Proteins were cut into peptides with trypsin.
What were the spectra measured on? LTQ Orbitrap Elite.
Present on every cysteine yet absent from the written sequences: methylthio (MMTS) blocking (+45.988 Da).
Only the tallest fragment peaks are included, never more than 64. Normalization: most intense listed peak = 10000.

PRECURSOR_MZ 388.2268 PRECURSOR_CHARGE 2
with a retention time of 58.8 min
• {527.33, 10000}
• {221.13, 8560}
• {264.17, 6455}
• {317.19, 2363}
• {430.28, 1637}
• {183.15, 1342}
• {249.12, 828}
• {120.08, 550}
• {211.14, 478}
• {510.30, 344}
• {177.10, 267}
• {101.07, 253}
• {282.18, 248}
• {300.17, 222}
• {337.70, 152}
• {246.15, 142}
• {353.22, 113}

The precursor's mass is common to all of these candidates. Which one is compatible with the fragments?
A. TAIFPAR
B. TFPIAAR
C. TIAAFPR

B: TFPIAAR.

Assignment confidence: very strong
Annotated peaks: 120.08 = imm. F | 183.15 = int. PI-CO | 211.14 = int. PI | 221.13 = a(2) | 246.15 = y(2) | 249.12 = b(2) | 264.17 = y(5)++ | 282.18 = int. PIA | 300.17 = y(3)-NH3 | 317.19 = y(3) | 337.70 = y(6)++ | 353.22 = int. PIAA | 430.28 = y(4) | 510.30 = y(5)-NH3 | 527.33 = y(5)